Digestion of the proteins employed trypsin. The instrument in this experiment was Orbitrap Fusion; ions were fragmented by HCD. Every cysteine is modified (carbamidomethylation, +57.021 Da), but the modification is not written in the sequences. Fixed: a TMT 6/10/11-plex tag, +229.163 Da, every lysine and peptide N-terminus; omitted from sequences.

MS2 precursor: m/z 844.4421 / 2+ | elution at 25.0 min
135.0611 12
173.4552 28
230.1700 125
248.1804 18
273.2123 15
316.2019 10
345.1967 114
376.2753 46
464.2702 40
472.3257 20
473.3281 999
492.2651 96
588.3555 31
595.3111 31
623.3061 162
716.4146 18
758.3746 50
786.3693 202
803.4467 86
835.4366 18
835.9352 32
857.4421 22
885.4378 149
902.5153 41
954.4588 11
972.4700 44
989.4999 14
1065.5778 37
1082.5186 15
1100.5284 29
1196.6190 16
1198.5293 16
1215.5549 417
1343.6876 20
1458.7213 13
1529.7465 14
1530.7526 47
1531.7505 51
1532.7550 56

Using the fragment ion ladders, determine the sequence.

A precursor at m/z 844.4421 with charge 2+ means a neutral mass of 1686.870 Da.

Starting from water plus a proton (19.018), the y series reads from the C-terminus:
y1 376.2753: +357.2575 = K(+229.16)
y2 473.3281: +97.0528 = P
y3 588.3555: +115.0274 = D
y4 716.4146: +128.0591 = Q
y5 803.4467: +87.0321 = S
y6 902.5153: +99.0686 = V
y7 1065.5778: +163.0625 = Y
y8 1196.6190: +131.0412 = M
y9 1343.6876: +147.0686 = F
How far from the last y ion to MH+? 344.19 = D with the terminal +229.16

b ions: N-terminus first, starting mass one proton (1.007):
b1 345.1967: +344.1894 = D with the terminal +229.16
b2 492.2651: +147.0684 = F
b3 623.3061: +131.0410 = M
b4 786.3693: +163.0632 = Y
b5 885.4378: +99.0685 = V
b6 972.4700: +87.0322 = S
b7 1100.5284: +128.0584 = Q
b8 1215.5549: +115.0265 = D
Gap between the last b ion and the whole peptide (MH+, less water): 454.31 = a gap (could be K(+229.16) + P, in either order)

The matching sequence is DFMYVSQDPK, which has a calculated mass of 1686.869 Da.

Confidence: 99%
Fragment assignments: 473.3281 = y2 | 1215.5549 = b8 | 786.3693 = b4 | 623.3061 = b3 | 885.4378 = b5 | 230.1700 = intact tag | 345.1967 = b1 | 492.2651 = b2 | 803.4467 = y5 | 758.3746 = a4 | 376.2753 = y1 | 972.4700 = b6 | 902.5153 = y6 | 464.2702 = a2 | 1065.5778 = y7 | 835.9352 = parent-17(2+) | 595.3111 = a3 | 588.3555 = y3 | 1100.5284 = b7 | 857.4421 = a5 | 1343.6876 = y9 | 835.4366 = parent-18(2+) | 716.4146 = y4 | 1198.5293 = b8-17 | 1196.6190 = y8 | 1082.5186 = b7-18 | 954.4588 = b6-18